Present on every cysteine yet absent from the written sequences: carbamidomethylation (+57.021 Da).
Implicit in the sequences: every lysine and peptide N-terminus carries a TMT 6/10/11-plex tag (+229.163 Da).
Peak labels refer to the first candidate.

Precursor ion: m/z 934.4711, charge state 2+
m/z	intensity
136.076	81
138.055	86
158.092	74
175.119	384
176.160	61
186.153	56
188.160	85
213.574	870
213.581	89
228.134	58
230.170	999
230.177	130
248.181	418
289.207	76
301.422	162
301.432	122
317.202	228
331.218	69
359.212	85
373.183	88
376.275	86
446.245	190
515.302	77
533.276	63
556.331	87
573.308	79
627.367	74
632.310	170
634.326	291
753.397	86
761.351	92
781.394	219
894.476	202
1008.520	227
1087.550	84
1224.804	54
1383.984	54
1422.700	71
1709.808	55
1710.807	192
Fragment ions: 158.092 (y1-NH3) | 175.119 (y1) | 230.170 (intact tag) | 289.207 (a1) | 317.202 (b1) | 373.183 (y3-NH3) | 446.245 (b2) | 533.276 (b3) | 632.310 (y5) | 634.326 (b4) | 753.397 (a5) | 761.351 (y6) | 781.394 (b5) | 894.476 (b6) | 1008.520 (b7) | 1087.550 (y9) | 1422.700 (y12)
Assignment: SESTFLNVENQNTR
ID confidence: high
PTMs: only the fixed ones
Chemical formula: C75[13C]4H127N22[15N]O29
Theoretical neutral mass: 1866.9275 Da
Precursor error: +0.1 ppm
Bonds covered: 10 of 13
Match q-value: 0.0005
Protein match: Protocadherin-19 (Pcdh19, Q80TF3)
Position in protein: 828-841
Organism: Mus musculus

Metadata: Material from Mus musculus was analysed. Experimental condition: run type: fraction series; material: hippocampus; time: 12 months of age; extract: RIPA-insoluble fraction (8 M urea, 2% SDS); tmt mix: wild type and N40K transgenic; fraction: 33. Digested with trypsin. Tandem mass spectra were obtained on Q Exactive HF by means of HCD fragmentation.